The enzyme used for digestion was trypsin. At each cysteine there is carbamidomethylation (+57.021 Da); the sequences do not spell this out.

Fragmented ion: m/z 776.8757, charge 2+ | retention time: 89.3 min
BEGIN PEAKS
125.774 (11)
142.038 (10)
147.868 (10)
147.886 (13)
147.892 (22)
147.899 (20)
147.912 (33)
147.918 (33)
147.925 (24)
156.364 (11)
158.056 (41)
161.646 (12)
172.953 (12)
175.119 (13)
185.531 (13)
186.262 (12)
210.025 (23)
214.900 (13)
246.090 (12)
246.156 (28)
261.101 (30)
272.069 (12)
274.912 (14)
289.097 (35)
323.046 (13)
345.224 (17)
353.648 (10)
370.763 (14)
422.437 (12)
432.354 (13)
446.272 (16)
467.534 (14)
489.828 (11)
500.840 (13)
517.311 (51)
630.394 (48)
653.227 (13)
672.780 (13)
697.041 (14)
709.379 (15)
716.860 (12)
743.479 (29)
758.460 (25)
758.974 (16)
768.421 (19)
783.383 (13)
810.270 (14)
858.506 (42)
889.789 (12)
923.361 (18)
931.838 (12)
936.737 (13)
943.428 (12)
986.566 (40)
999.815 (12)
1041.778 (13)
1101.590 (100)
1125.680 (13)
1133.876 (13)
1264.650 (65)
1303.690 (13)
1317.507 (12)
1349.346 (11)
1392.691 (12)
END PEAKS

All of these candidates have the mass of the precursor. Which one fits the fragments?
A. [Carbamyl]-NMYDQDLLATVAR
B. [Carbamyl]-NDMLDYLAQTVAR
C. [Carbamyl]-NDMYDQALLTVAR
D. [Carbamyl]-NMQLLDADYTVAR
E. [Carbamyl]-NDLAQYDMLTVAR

[Carbamyl]-NMYDQDLLATVAR, candidate A.

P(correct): 90%
Annotated peaks:
b1	158.06
y1	175.12
y2	246.16
a2	261.10
b2-NH3	272.07
b2	289.10
y3	345.22
y4	446.27
y5	517.31
y6	630.39
y7	743.48
b6	810.27
y8	858.51
b7	923.36
y9	986.57
y10	1101.59
y11	1264.65